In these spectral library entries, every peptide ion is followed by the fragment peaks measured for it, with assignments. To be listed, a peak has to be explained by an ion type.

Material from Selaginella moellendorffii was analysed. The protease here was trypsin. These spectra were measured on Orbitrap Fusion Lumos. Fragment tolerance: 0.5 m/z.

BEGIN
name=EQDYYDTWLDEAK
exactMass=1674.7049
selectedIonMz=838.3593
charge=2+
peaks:
- 518.29,29 (b4-H2O)
- 575.51,25 (y5)
- 681.47,21 (b5-H2O)
- 761.62,47 (y6)
- 762.51,22 (y6 iso1)
- 829.56,22 (precursor-H2O²⁺)
- 862.59,36 (y7)
- 897.59,32 (b7-H2O)
- 977.67,100 (y8)
- 978.66,27 (y8 iso1)
- 1140.80,81 (y9)
- 1141.76,51 (y9 iso1)
- 1196.65,22 (b9-H2O)
- 1303.83,21 (y10)
- 1418.97,27 (y11)
END
Confidence in the match: 0.99

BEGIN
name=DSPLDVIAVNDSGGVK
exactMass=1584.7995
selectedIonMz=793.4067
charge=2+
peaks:
- 609.52,15 (b6-H2O)
- 627.44,35 (b6)
- 676.52,57 (y7)
- 677.61,15 (y7 iso1)
- 683.62,10 (y14-H2O²⁺)
- 692.74,81 (y14²⁺)
- 722.53,13 (b7-H2O)
- 740.66,49 (b7)
- 741.67,13 (b7 iso1)
- 775.63,87 (y8)
- 776.63,26 (y8 iso1)
- 784.73,31 (precursor-H2O²⁺)
- 811.60,26 (b8)
- 846.60,100 (y9)
- 847.64,21 (y9 iso1)
- 910.69,49 (b9)
- 911.70,14 (b9 iso1)
- 959.78,71 (y10)
- 960.72,26 (y10 iso1)
- 1058.77,14 (y11)
- 1059.83,11 (y11 iso1)
- 1173.83,11 (y12)
END
Confidence in the match: 0.99